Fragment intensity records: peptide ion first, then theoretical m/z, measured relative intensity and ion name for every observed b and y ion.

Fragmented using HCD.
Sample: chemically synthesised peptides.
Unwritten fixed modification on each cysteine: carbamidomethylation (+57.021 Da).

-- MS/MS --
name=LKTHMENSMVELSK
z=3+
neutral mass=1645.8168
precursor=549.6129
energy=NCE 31
> (147.113 59) y1
> (234.145 33) y2
> (242.186 12) b2
> (343.234 8) b3
> (347.229 32) y3
> (370.692 16) b6++
> (427.713 17) b7++
> (471.229 28) b8++
> (476.271 43) y4
> (480.293 12) b4
> (536.749 22) b9++
> (575.340 81) y5
> (586.284 16) b10++
> (650.805 13) b11++
> (652.802 22) y11++
> (703.326 57) y12++
> (706.380 35) y6
> (740.376 100) b6
> (767.374 51) y13++
> (793.412 32) y7
> (907.455 21) y8
> (941.451 10) b8
> (1167.538 15) y10

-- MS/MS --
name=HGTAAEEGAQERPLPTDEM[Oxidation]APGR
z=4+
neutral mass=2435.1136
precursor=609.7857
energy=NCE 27
> (165.100 8) y3++
> (175.119 3) y1
> (195.088 5) b2
> (200.619 2) y4++
> (219.608 1) b5++
> (232.140 3) y2
> (274.136 8) y5++
> (284.130 5) b6++
> (329.193 49) y3
> (338.658 5) y6++
> (348.651 12) b7++
> (367.172 7) b4
> (377.162 15) b8++
> (396.171 5) y7++
> (400.230 43) y4
> (412.680 7) b9++
> (413.190 6) b12+++
> (438.210 22) b5
> (445.541 1) b13+++
> (476.710 1) b10++
> (495.221 22) y9++
> (515.587 1) b15+++
> (538.263 1) y14+++
> (541.231 1) b11++
> (547.266 29) y5
> (549.269 5) b16+++
> (567.252 29) b6
> (580.949 1) y16+++
> (600.290 1) y11++
> (619.281 19) b12++
> (623.964 1) y17+++
> (630.626 1) b18+++
> (667.808 2) b13++
> (676.308 11) y6
> (678.340 4) y12++
> (679.637 1) b19+++
> (696.295 12) b7
> (703.316 1) b20+++
> (724.350 100) b14++
> (742.862 11) y13++
> (753.316 22) b8
> (772.876 1) b15++
> (791.335 13) y7
> (806.891 22) y14++
> (823.400 15) b16++
> (842.410 6) y15++
> (870.920 18) y16++
> (880.914 28) b17++
> (892.383 7) y8
> (935.442 5) y17++
> (945.435 17) b18++
> (952.412 1) b10
> (989.436 5) y9
> (1018.953 2) b19++
> (1054.471 1) b20++

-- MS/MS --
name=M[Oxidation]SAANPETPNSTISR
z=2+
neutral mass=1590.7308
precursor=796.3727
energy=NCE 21
> (175.119 1) y1
> (235.075 12) b2
> (262.151 5) y2
> (306.112 12) b3
> (375.235 2) y3
> (377.149 17) b4
> (476.283 2) y4
> (491.192 45) b5
> (551.280 9) y10++
> (563.315 2) y5
> (588.245 1) b6
> (608.302 5) y11++
> (643.820 1) y12++
> (677.358 1) y6
> (679.339 4) y13++
> (717.287 5) b7
> (722.855 1) y14++
> (774.410 39) y7
> (818.335 14) b8
> (875.458 13) y8
> (1004.501 4) y9
> (1029.431 1) b10
> (1101.553 100) y10
> (1116.463 1) b11
> (1215.596 24) y11
> (1217.510 1) b12
> (1286.634 13) y12
> (1330.594 2) b13
> (1357.671 3) y13
> (1417.626 1) b14
> (1444.703 1) y14

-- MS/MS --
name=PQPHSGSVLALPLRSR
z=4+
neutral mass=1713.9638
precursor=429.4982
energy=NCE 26
> (175.119 2) y1
> (226.119 30) b2
> (230.619 19) b4++
> (262.151 1) y2
> (274.135 10) b5++
> (302.646 6) b6++
> (309.203 3) y8+++
> (314.698 11) y5++
> (342.226 1) y9+++
> (346.162 12) b7++
> (371.236 13) y10+++
> (371.240 13) y6++
> (395.696 6) b8++
> (406.759 50) y7++
> (419.254 1) y12+++
> (452.238 5) b9++
> (460.230 12) b4
> (463.301 100) y8++
> (464.941 27) y13+++
> (485.281 1) b14+++
> (487.756 3) b10++
> (497.291 56) y14+++
> (512.835 28) y9++
> (539.978 2) y15+++
> (547.262 2) b5
> (556.351 28) y10++
> (584.862 46) y11++
> (604.284 1) b6
> (628.378 79) y12++
> (628.389 79) y5
> (691.316 5) b7
> (696.907 12) y13++
> (741.473 1) y6
> (790.384 5) b8
> (812.510 1) y7

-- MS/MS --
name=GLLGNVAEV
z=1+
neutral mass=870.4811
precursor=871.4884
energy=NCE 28
> (171.113 14) b2
> (247.129 7) y2
> (284.197 16) b3
> (318.166 11) y3
> (341.218 14) b4
> (417.234 6) y4
> (455.261 44) b5
> (531.277 5) y5
> (554.330 100) b6
> (588.299 8) y6
> (625.367 39) b7
> (701.383 16) y7
> (754.409 37) b8